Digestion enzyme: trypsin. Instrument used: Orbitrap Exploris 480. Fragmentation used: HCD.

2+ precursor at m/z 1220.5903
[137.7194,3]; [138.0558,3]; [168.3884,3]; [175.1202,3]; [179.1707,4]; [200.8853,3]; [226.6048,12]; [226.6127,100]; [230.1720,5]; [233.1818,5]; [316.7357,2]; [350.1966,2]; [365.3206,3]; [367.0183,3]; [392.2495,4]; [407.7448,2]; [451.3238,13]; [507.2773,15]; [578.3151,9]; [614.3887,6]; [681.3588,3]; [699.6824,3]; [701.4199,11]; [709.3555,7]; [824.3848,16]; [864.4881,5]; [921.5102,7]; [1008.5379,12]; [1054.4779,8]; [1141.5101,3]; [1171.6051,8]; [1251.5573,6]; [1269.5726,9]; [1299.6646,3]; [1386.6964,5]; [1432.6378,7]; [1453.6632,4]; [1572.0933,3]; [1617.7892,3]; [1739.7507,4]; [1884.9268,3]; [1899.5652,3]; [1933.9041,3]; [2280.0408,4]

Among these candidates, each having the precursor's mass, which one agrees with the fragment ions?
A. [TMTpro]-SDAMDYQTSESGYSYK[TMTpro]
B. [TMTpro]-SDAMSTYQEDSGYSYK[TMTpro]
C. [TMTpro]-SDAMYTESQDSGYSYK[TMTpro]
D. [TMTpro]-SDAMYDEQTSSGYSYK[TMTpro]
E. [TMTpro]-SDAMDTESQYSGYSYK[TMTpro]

Choice E, [TMTpro]-SDAMDTESQYSGYSYK[TMTpro].

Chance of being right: 0.99
Labelled peaks:
- b1, 392.2495
- y1, 451.3238
- b2, 507.2773
- b3, 578.3151
- y2, 614.3887
- a4, 681.3588
- y3, 701.4199
- b4, 709.3555
- b5, 824.3848
- y4, 864.4881
- y5, 921.5102
- y6, 1008.5379
- b7, 1054.4779
- b8, 1141.5101
- y7, 1171.6051
- b9-H2O, 1251.5573
- b9, 1269.5726
- y8, 1299.6646
- y9, 1386.6964
- b10, 1432.6378
- b13, 1739.7507
- y14, 1933.9041